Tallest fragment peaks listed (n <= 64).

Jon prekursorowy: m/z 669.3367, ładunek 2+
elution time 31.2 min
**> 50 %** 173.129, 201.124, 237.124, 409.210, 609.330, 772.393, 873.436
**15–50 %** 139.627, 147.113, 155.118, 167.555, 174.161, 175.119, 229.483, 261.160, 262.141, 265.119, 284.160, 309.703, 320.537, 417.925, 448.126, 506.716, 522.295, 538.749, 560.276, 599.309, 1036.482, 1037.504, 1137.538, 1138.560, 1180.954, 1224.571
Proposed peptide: LSTYTYSIFDK (confidence 0.99)
Formula: C63H92N12O20
Calculated mass: 1336.6551 Da
Precursor mass error: +2.8 ppm
Matched intensity: 70%
Neutral mass: 1336.659 Da
Order not shown by the fragments: none
Identified fragments:
m/z 147.113: y1
m/z 262.141: y2
m/z 409.210: y3
m/z 522.295: y4
m/z 609.330: y5
m/z 772.393: y6
m/z 873.436: y7
m/z 1036.482: y8
m/z 1137.538: y9
m/z 1224.571: y10
m/z 201.124: b2
m/z 560.276: y9-H2O²⁺
m/z 284.160: b3-H2O
m/z 173.129: a2
m/z 237.124: int(TY-CO)
m/z 261.160: int(IF)
m/z 265.119: int(TY)

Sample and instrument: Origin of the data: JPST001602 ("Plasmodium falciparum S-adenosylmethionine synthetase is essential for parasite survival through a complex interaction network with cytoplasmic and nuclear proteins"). Experimental condition: organism: Plasmodium falciparum; strain: NF54; extract: streptavidin pull-down of biotinylated proteins; method: nanoLC-MS/MS Orbitrap Exploris 480 DDA positive mode. The digesting enzyme was trypsin. Precursor fragmentation: HCD.